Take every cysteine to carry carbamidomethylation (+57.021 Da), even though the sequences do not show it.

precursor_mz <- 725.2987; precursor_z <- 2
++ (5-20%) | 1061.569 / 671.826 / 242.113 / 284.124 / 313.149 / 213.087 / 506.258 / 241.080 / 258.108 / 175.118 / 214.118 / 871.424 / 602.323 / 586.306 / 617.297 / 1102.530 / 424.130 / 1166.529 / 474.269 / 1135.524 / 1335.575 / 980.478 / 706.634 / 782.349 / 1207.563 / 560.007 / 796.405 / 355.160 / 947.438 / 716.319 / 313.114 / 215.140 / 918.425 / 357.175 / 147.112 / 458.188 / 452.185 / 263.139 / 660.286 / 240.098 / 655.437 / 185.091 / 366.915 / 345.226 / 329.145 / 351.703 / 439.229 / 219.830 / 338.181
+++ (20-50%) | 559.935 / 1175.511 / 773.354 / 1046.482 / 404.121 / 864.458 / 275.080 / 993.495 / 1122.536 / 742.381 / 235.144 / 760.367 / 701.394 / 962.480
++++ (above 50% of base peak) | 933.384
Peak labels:
175.118 → y1
338.181 → y2
439.229 → y3
773.354 → y6
933.384 → y7
1175.511 → y9
275.080 → b2
404.121 → b3
458.188 → y7-H2O++
Top candidate: NCEICGNYTYR (0.99)
Modified residues: only the fixed ones
Chemical formula: C59H88N18O21S2
Precursor mass error: +1.1 ppm
Matched intensity: 29%
Organism: Homo sapiens
Order taken from the database: N1-C2, G6-Y8

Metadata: Sample organism: Homo sapiens. Recorded for this sample: strain: NB4; material: cells; medium: RPMI-1640; method: label-free nanoLC-MS/MS, Q Exactive, Top10 HCD. MS/MS fragmentation: HCD.